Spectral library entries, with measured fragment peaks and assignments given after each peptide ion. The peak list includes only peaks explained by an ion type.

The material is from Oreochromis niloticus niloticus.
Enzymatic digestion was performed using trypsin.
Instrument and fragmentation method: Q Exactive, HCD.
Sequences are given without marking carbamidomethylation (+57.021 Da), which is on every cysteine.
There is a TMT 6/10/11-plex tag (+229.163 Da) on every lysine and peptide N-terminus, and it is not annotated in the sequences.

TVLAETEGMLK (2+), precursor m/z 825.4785
230.170 [100] "intact tag"
303.223 [6] "a1"
331.217 [28] "b1"
376.275 [55] "y1"
402.291 [6] "a2"
412.276 [6] "b2-H2O"
430.286 [35] "b2"
489.359 [15] "y2"
543.371 [24] "b3"
614.408 [7] "b4"
677.421 [14] "y4"
743.452 [9] "b5"
816.475 [6] "prec-H2O++"
907.512 [6] "y6"
973.544 [5] "b7"
1019.532 [17] "y7-NH3"
1107.594 [9] "y8"
1161.597 [6] "b9"
1220.674 [6] "y9"
1274.687 [5] "b10"
1319.735 [3] "y10"
Probability: 0.99

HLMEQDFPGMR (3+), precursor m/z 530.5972
101.071 [16] "imm(Q)"
102.055 [14] "imm(E)"
104.053 [52] "imm(M)"
110.071 [43] "imm(H)"
112.087 [4] "imm(R-NH3)"
120.081 [57] "imm(F)"
155.081 [12] "int. PG"
158.092 [9] "y1-NH3"
175.119 [30] "y1"
184.118 [4] "b1++"
230.170 [80] "intact tag"
230.620 [14] "y4++"
233.095 [3] "int. ME-CO"
240.660 [12] "b2++"
244.093 [5] "int. QD"
261.090 [5] "int. ME"
286.122 [5] "int. PGM"
289.133 [4] "y2-NH3"
306.180 [5] "b3++"
339.234 [15] "a1"
346.155 [4] "y3-NH3"
363.180 [14] "y3"
367.229 [100] "b1"
370.701 [9] "b4++"
443.207 [22] "y4-NH3"
452.318 [9] "a2"
460.233 [64] "y4"
480.313 [74] "b2"
492.244 [6] "b6++"
590.276 [3] "y5-NH3"
607.302 [38] "y5"
611.354 [21] "b3"
712.400 [4] "a4"
722.328 [12] "y6"
740.396 [12] "b4"
833.363 [7] "y7-NH3"
850.386 [6] "y7"
961.422 [3] "y8-H2O"
979.431 [5] "y8"
983.481 [7] "b6"
Probability: 0.99

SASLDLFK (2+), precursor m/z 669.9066
120.081 [34] "imm(F)"
230.171 [100] "intact tag"
289.208 [6] "a1"
317.203 [16] "b1"
360.246 [5] "a2"
367.230 [9] "y4-H2O++"
376.277 [50] "y1"
388.240 [11] "b2"
475.272 [12] "b3"
523.345 [10] "y2"
560.361 [3] "a4"
588.358 [4] "b4"
636.430 [23] "y3"
660.900 [3] "prec-H2O++"
661.406 [4] "prec-H2O++ 13C"
703.384 [33] "b5"
751.457 [7] "y4"
816.469 [8] "b6"
864.539 [2] "y5"
951.580 [5] "y6"
963.537 [7] "b7"
1022.609 [3] "y7"
Probability: 0.99

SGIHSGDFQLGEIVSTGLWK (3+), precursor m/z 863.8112
101.071 [7] "imm(Q)"
102.056 [4] "imm(E)"
110.072 [19] "imm(H)"
120.081 [12] "imm(F)"
159.092 [7] "imm(W)"
171.113 [1] "int. GI"
187.072 [5] "int. GE"
187.108 [1] "int. VS"
230.171 [28] "intact tag"
242.150 [2] "int. QL"
246.109 [1] "int. STG"
260.088 [5] "int. SGD"
272.160 [3] "int. TGL"
276.134 [3] "int. FQ"
300.156 [10] "int. LGE"
312.687 [11] "b4++"
342.205 [4] "int. EIV"
356.204 [4] "b5++"
374.224 [5] "b2"
375.709 [4] "b6-H2O++"
376.276 [49] "y1"
384.714 [3] "b6++"
413.240 [3] "int. LGEI"
433.224 [5] "b7-H2O++"
442.228 [58] "b7++"
459.313 [7] "a3"
487.309 [22] "b3"
506.757 [1] "b8-H2O++"
515.763 [30] "b8++"
562.357 [49] "y2"
570.785 [8] "b9-H2O++"
579.792 [100] "b9++"
596.373 [3] "a4"
624.368 [19] "b4"
627.331 [5] "b10-H2O++"
627.825 [5] "b10-NH3++"
636.334 [28] "b10++"
655.837 [4] "b11-H2O++"
656.334 [8] "b11-NH3++"
664.845 [30] "b11++"
675.440 [13] "y3"
711.401 [6] "b5"
720.359 [3] "b12-H2O++"
720.855 [9] "b12-NH3++"
729.366 [87] "b12++"
732.462 [34] "y4"
768.423 [5] "b6"
777.402 [2] "b13-NH3++"
785.908 [10] "b13++"
833.510 [21] "y5"
835.442 [3] "b14++"
883.450 [14] "b7"
902.532 [2] "y6-H2O"
920.542 [45] "y6"
1002.520 [3] "a8"
1019.611 [26] "y7"
1030.515 [9] "b8"
1132.692 [9] "y8"
1158.576 [10] "b9"
1261.741 [1] "y9"
1271.653 [3] "b10"
1318.760 [11] "y10"
1431.833 [2] "y11"
1457.720 [6] "b12"
Probability: 0.99

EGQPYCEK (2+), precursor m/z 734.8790
101.071 [2] "imm(Q)"
133.043 [2] "imm(C(cam))"
136.076 [1] "imm(Y)"
158.092 [2] "int. GQ-CO"
186.087 [2] "int. GQ"
226.119 [2] "int. QP"
230.171 [100] "intact tag"
233.128 [2] "int. PY-CO"
261.123 [2] "int. PY"
331.219 [20] "a1"
359.213 [27] "b1"
376.276 [25] "y1"
388.239 [4] "a2"
416.235 [20] "b2"
421.153 [2] "int. PYC"
505.320 [11] "y2"
516.299 [31] "a3"
544.294 [55] "b3"
641.343 [2] "b4"
665.350 [17] "y3"
725.875 [5] "prec-H2O++"
726.367 [8] "prec-NH3++"
776.412 [2] "a5"
804.406 [5] "b5"
828.414 [7] "y4"
925.467 [57] "y5"
1093.475 [6] "b7"
1110.546 [13] "y7"
Probability: 0.99